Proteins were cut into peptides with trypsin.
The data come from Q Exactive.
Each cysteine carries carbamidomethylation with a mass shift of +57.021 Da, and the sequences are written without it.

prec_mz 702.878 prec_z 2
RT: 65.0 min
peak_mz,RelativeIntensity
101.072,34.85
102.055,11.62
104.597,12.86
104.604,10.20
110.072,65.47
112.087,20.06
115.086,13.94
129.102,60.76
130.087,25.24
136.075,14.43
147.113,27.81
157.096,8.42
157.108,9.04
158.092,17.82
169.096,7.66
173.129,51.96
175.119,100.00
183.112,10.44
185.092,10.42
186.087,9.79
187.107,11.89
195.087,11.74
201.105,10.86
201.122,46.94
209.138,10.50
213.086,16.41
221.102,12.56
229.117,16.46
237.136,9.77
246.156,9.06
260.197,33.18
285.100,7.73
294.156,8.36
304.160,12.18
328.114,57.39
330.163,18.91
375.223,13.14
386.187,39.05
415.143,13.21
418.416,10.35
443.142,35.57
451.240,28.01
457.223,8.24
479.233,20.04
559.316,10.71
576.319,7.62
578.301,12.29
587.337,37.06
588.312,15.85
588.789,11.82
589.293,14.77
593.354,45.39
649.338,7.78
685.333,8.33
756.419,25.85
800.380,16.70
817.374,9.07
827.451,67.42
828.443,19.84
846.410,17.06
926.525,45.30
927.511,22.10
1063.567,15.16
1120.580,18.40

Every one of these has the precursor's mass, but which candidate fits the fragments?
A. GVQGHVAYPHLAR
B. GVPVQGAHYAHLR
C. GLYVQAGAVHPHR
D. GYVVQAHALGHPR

A, peptide GVQGHVAYPHLAR.

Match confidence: 99%
Assigned peaks:
175.119 y1
827.451 y7
110.072 immonium H
129.102 a2
593.354 y5
926.525 y8
101.072 immonium Q
451.240 a5
756.419 y6
112.087 immonium R-NH3
479.233 b5
1120.580 y10
158.092 y1-NH3
1063.567 y9
136.075 immonium Y
578.301 b6
246.156 y2
157.108 y1-H2O
157.096 b2
294.156 int. GHV
649.338 b7
576.319 y5-NH3